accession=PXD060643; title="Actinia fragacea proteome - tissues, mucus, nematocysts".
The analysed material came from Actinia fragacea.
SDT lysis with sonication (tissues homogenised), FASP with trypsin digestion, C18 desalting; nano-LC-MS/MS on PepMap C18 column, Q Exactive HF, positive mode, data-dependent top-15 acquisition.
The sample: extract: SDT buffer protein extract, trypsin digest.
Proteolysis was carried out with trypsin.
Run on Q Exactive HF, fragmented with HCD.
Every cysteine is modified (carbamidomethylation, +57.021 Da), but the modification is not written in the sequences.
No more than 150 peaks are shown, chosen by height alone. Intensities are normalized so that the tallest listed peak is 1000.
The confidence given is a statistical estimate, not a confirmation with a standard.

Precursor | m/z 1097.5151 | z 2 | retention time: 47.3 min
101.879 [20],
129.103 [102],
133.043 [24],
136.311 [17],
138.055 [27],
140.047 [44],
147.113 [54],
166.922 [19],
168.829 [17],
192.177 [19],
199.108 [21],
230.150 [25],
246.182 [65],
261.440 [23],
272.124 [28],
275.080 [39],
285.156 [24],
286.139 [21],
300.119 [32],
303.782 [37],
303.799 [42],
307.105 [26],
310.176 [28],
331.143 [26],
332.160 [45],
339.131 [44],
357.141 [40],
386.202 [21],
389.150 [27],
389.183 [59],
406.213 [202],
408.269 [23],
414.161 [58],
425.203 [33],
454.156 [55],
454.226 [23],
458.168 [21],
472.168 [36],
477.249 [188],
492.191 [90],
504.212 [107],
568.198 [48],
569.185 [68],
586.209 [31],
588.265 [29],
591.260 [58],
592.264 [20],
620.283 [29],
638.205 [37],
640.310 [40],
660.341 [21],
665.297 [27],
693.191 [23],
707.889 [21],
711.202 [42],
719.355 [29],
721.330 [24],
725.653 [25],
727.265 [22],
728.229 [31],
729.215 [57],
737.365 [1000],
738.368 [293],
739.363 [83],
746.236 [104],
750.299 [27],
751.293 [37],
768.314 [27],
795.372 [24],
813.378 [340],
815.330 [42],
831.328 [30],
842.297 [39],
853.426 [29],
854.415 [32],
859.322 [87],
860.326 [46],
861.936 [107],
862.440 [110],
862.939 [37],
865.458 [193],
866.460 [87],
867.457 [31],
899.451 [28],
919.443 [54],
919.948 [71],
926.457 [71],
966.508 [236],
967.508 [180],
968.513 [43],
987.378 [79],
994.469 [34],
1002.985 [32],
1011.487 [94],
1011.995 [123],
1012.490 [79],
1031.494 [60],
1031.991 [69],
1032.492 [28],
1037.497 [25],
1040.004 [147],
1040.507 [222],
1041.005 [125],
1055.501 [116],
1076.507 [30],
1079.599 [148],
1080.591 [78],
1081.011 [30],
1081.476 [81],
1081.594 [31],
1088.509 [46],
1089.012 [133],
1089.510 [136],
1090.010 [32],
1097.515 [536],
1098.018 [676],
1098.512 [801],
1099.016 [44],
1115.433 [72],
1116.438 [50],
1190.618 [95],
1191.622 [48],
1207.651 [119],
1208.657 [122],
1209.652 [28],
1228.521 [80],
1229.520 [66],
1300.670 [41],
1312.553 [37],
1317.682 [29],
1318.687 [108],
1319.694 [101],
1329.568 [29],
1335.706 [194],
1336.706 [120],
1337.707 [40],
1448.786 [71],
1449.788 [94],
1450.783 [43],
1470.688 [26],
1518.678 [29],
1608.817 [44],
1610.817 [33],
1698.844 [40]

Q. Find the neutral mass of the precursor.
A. The neutral mass is 2193.016 Da, from (m/z − 1.00728) × 2.

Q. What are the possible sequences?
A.
  DGPSDNCIQQLTKPYACVK | 0.99

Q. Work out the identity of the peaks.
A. 129.103 y1-H2O | 133.043 Imm-C(cam) | 147.113 y1 | 230.150 int TK | 246.182 y2 | 275.080 int NC | 300.119 int PSD | 331.143 int ACV | 332.160 int PYA | 339.131 b4-H2O | 357.141 b4 | 389.183 y3-NH3 | 406.213 y3 | 414.161 int PSDN | 454.156 b5-H2O | 472.168 b5 | 477.249 y4 | 492.191 int PYAC | 568.198 b6-H2O | 569.185 b6-NH3 | 586.209 b6 | 591.260 int PYACV | 592.264 int PYACV M+1 | 640.310 y5 | 728.229 b7-H2O | 729.215 b7-NH3 | 737.365 y6 | 738.368 y6 M+1 | 746.236 b7 | 831.328 a8 | 842.297 b8-NH3 | 853.426 y14-NH3²⁺ | 859.322 b8 | 860.326 b8 M+1 | 861.936 y14²⁺ | 862.440 y14²⁺ M+1 | 862.939 y14²⁺ M+2 | 865.458 y7 | 866.460 y7 M+1 | 867.457 y7 M+2 | 919.443 y15²⁺ | 919.948 y15²⁺ M+1 | 966.508 y8 | 967.508 y8 M+1 | 968.513 y8 M+2 | 987.378 b9 | 1002.985 y17-NH3²⁺ | 1011.487 y17²⁺ | 1011.995 y17²⁺ M+1 | 1012.490 y17²⁺ M+2 | 1031.494 y18-NH3²⁺ | 1031.991 y18-NH3²⁺ M+1 | 1032.492 y18-NH3²⁺ M+2 | 1040.004 y18²⁺ | 1040.507 y18²⁺ M+1 | 1041.005 y18²⁺ M+2 | 1079.599 y9 | 1088.509 p-H2O²⁺ | 1089.012 p-NH3²⁺ | 1089.510 p-NH3²⁺ M+1 | 1090.010 p-NH3²⁺ M+2 | 1097.515 p²⁺ | 1098.018 p²⁺ M+1 | 1098.512 p²⁺ M+2 | 1099.016 p²⁺ M+3 | 1115.433 b10 | 1116.438 b10 M+1 | 1190.618 y10-NH3 | 1191.622 y10-NH3 M+1 | 1207.651 y10 | 1208.657 y10 M+1 | 1209.652 y10 M+2 | 1228.521 b11 | 1229.520 b11 M+1 | 1312.553 b12-NH3 | 1317.682 y11-H2O | 1318.687 y11-NH3 | 1319.694 y11-NH3 M+1 | 1329.568 b12 | 1335.706 y11 | 1336.706 y11 M+1 | 1337.707 y11 M+2 | 1448.786 y12 | 1449.788 y12 M+1 | 1450.783 y12 M+2 | 1608.817 y13